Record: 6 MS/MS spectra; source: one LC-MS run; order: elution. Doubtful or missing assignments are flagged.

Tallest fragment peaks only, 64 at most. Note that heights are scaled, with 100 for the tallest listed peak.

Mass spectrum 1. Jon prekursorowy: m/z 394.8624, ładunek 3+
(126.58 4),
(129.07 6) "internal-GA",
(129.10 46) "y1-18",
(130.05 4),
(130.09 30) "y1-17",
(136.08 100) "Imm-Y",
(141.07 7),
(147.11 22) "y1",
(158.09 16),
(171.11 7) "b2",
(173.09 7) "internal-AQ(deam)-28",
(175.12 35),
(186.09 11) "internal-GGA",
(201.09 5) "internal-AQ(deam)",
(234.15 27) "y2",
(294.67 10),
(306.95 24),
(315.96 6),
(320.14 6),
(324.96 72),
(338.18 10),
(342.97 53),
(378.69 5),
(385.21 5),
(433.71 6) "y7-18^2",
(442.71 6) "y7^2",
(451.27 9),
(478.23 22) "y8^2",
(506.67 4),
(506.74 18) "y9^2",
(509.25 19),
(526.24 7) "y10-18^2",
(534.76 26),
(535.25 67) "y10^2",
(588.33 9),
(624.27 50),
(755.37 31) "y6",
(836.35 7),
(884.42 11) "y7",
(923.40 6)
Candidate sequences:
* IGGAQ(deam)N(deam)RSYSK, almost certain
Calculated mass: 1181.5677 Da; Share of listed intensity explained: 53%; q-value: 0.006

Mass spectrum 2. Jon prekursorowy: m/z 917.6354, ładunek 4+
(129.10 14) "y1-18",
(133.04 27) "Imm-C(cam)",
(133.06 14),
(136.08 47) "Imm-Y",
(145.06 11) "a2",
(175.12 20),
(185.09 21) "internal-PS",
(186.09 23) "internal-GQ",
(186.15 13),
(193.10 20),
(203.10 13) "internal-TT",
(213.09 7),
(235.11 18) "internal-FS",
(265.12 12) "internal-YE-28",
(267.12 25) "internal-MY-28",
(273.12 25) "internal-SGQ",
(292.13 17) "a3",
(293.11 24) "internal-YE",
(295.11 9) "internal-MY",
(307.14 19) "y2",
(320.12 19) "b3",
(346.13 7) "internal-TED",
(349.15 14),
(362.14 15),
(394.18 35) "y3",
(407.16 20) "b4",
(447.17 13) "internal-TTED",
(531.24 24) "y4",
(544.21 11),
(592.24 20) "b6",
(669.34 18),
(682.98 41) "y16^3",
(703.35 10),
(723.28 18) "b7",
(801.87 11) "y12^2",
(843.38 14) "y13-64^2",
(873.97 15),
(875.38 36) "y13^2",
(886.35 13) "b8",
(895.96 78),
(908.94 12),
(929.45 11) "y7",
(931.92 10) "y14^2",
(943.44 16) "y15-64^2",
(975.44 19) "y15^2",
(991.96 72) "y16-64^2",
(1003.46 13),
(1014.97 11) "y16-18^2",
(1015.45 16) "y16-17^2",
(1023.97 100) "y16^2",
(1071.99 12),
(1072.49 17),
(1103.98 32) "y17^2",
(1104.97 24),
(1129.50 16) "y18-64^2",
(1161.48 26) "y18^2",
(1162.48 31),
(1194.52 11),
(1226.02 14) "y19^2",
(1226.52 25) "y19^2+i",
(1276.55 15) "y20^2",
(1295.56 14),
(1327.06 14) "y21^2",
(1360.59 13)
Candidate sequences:
* GDFSGQMYETTEDC(cam)PSIM(ox)EQ(deam)FHMREIHSC(cam)K, highly likely
* GDFSGQMYETTEDC(cam)PSIMEQ(deam)FHM(ox)REIHSC(cam)K, less likely
The fragments leave the site open.
Calculated mass: 3666.4830 Da; Share of listed intensity explained: 72%; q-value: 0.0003

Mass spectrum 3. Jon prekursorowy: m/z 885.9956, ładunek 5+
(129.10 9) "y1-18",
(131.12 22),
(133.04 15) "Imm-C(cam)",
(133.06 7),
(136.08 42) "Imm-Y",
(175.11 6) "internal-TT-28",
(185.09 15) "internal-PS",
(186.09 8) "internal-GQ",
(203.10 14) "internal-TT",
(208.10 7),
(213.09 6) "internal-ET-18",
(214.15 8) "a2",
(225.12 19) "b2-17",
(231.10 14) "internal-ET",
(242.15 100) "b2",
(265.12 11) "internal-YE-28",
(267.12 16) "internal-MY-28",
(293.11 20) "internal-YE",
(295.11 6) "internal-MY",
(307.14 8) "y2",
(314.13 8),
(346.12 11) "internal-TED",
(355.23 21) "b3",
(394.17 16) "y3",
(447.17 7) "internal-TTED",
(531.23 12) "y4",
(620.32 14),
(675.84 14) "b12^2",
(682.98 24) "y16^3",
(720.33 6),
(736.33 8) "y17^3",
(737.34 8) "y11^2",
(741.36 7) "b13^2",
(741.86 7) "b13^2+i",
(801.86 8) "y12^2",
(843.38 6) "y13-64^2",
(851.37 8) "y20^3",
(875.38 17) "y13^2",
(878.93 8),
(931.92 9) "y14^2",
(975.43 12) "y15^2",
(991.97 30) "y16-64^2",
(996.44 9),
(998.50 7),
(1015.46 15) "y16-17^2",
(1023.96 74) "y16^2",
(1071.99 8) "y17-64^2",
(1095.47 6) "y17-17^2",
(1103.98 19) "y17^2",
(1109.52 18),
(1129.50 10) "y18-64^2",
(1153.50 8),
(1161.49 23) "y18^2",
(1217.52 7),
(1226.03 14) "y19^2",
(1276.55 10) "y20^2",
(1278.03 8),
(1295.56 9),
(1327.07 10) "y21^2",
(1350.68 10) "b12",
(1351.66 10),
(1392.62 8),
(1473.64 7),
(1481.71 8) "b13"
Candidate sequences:
* IQIFEKGDFSGQMYETTEDC(cam)PSIM(ox)EQ(deam)FHMREIHSC(cam)K, more likely than not

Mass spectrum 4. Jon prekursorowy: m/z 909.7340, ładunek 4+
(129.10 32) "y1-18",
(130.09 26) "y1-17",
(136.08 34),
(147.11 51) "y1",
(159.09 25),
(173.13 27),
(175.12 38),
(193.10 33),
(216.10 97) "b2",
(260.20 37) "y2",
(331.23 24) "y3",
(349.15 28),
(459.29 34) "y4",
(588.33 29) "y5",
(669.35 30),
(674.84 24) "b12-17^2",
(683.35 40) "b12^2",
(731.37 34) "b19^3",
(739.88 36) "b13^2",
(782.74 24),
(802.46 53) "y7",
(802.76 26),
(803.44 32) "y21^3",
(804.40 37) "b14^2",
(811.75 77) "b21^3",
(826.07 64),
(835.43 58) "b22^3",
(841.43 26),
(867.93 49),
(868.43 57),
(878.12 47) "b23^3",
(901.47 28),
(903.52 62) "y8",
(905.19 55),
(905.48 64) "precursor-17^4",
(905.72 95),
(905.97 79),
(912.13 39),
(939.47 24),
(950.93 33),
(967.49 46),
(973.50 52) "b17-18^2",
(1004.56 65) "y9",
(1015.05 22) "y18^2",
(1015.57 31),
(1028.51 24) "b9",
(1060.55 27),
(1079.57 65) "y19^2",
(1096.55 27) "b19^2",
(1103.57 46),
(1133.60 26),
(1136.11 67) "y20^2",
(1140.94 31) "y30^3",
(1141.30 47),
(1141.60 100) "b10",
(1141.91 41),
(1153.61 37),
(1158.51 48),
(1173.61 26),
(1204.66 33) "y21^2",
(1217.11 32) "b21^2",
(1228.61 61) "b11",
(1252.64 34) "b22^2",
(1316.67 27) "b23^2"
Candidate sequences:
* SQLEEGREVLSHLQ(deam)AQ(deam)RVELQAQTTTLEQAIK, highly likely
* SQLEEGREVLSHLQ(deam)AQRVELQ(deam)AQTTTLEQAIK, less likely
The fragments leave the site open.
Calculated mass: 3634.8802 Da; Share of listed intensity explained: 56%; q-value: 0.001

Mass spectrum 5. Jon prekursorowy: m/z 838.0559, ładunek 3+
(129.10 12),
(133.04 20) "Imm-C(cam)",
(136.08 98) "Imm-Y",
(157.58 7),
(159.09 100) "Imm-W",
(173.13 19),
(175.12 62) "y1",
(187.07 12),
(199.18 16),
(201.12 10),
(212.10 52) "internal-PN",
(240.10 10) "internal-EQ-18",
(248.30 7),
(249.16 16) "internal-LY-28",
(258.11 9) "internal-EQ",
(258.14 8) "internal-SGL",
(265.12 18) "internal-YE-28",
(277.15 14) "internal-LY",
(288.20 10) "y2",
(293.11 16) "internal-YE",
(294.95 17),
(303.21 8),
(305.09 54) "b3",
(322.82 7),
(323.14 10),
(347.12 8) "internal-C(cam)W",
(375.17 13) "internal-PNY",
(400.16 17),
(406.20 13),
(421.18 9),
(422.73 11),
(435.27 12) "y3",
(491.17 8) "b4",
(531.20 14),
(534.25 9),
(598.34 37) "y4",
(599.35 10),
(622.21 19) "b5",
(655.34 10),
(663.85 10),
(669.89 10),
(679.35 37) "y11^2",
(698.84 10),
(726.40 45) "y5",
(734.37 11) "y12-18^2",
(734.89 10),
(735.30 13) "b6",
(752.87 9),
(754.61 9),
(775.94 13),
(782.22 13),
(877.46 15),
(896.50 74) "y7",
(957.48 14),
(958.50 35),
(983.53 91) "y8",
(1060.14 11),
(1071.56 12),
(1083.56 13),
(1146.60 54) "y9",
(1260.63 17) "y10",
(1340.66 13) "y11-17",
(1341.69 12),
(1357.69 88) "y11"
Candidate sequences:
* SGC(cam)WMLYEQPNYSGLQYFLR, almost certain
Calculated mass: 2511.1351 Da; Share of listed intensity explained: 71%; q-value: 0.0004; Cleavage: one end was not made by the enzyme

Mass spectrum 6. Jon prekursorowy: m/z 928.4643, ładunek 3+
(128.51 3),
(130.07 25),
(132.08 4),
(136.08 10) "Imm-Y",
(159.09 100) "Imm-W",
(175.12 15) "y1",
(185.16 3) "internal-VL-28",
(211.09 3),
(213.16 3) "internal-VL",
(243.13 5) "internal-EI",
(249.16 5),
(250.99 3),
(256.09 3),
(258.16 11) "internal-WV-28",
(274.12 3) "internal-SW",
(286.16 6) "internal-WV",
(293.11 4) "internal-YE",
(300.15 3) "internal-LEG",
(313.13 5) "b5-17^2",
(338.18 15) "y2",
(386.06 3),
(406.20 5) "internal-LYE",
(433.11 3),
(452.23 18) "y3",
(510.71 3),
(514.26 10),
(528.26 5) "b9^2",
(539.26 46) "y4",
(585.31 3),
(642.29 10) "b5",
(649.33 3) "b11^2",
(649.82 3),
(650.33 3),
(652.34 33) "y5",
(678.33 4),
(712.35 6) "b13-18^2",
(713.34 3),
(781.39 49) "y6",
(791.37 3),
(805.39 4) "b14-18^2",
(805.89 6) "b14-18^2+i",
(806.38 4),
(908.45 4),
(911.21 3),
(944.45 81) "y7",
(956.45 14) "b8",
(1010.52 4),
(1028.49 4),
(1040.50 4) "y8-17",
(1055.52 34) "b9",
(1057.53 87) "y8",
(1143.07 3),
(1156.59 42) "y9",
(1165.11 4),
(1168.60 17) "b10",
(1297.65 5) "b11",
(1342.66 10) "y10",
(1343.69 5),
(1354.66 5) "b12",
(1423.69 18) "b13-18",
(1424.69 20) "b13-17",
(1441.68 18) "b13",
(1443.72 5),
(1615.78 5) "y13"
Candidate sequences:
* FN(deam)EIHSLNVLEGSWVLYELSNYR, highly likely
Calculated mass: 2782.3602 Da; Share of listed intensity explained: 86%; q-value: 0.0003

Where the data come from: organism=Homo sapiens. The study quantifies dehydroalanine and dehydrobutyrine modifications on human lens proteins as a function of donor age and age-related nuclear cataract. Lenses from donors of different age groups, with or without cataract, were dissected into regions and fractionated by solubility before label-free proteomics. Experimental condition: material: lens fiber cells; extract: urea-soluble fraction; lens region: inner nucleus. Enzyme used for proteolysis: trypsin. Fragmentation by HCD; spectra measured on Q Exactive.